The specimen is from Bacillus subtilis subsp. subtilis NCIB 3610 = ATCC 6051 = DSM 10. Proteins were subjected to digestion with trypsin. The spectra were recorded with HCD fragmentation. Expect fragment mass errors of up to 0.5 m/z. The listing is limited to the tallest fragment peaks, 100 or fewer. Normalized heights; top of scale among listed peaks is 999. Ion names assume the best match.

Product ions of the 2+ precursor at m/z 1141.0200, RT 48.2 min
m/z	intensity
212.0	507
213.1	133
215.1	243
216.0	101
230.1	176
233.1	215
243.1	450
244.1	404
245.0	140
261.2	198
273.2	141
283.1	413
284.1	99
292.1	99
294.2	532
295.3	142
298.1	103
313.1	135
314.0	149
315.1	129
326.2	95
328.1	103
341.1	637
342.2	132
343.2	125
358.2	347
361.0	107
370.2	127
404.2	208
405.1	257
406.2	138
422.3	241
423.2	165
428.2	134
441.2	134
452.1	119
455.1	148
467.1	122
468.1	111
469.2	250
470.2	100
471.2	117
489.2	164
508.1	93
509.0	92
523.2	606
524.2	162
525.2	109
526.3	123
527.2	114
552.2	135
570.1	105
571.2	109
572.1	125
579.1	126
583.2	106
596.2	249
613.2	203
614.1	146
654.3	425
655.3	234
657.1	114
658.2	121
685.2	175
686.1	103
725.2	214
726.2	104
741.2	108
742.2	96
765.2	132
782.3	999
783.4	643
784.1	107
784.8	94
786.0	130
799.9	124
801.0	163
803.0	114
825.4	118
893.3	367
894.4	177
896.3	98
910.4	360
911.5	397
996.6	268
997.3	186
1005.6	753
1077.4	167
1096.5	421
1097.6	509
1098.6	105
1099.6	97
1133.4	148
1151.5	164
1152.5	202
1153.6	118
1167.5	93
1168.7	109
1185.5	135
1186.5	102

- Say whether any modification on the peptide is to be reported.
  No, there is none to report.

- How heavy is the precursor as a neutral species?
  It comes to 2280.025 Da, via (m/z − 1.00728) × 2.

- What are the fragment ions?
  b3 = 273.2, y2 = 294.2, b4 = 370.2, y3-H2O = 404.2, y3 = 422.3, b5-NH3 = 467.1, y4 = 523.2, y4 isotope = 524.2, b6-NH3 = 596.2, b6 = 613.2, y5 = 654.3, y5 isotope = 655.3, y6 = 725.2, y6 isotope = 726.2, b7 = 741.2, y7 = 782.3, y7 isotope = 783.4, y8 = 910.4, y9 = 1096.5, y19++ = 1097.6, b11 = 1185.5, b11 isotope = 1186.5

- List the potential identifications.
  SANPNEQTDDLWQGAMTQFK - 0.99

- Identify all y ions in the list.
  y2, y3, y4, y5, y6, y7, y8, y9 and y19.